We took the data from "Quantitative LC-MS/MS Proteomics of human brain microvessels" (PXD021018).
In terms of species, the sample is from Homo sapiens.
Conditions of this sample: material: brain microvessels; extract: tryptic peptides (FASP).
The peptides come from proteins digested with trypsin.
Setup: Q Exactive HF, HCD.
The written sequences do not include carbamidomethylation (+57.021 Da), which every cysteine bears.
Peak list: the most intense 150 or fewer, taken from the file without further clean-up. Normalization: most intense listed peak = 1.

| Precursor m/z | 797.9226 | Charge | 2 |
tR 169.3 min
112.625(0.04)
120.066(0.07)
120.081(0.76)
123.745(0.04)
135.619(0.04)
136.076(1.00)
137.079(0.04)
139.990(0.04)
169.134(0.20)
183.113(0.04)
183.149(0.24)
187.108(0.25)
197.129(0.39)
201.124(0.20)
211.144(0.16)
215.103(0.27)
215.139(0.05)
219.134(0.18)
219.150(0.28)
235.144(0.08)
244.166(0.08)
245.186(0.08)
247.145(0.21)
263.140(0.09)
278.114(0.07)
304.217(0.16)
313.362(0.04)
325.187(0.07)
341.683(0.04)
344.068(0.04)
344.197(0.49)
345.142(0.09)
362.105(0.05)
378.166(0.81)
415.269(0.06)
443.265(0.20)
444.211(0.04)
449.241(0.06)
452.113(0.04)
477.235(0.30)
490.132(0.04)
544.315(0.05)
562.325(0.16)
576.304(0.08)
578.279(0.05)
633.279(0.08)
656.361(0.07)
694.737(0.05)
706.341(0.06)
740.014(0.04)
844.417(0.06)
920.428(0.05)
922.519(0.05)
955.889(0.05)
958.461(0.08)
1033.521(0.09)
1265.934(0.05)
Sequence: DVYVVTDQIPVFVT - 99%
Modified residues: none
Explained intensity: 80%
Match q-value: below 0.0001
Taxon: Homo sapiens
Measured neutral mass: 1593.831 Da
Specificity: one end was not made by the enzyme
Residues the ladder does not order: D1-V2, T6-I9, P10-F12
Fragment assignments: y1 (120.066) | immonium F (120.081) | immonium Y (136.076) | immonium Y 13C (137.079) | int(PV-CO) (169.134) | int(IP-CO) (183.149) | a2 (187.108) | int(PV) (197.129) | y2-H2O (201.124) | int(IP) (211.144) | b2 (215.103) | y2 (219.134) | int(VF-CO) (219.150) | int(VY-CO) (235.144) | int(VF) (247.145) | int(VY) (263.140) | int(PVF) (344.197) | int(TDQ) (345.142) | b3 (378.166) | int(PVFV) (443.265) | int(VTDQ) (444.211) | a4 (449.241) | b4 (477.235) | y5-H2O (544.315) | y5 (562.325) | b5 (576.304) | b9 (1033.521)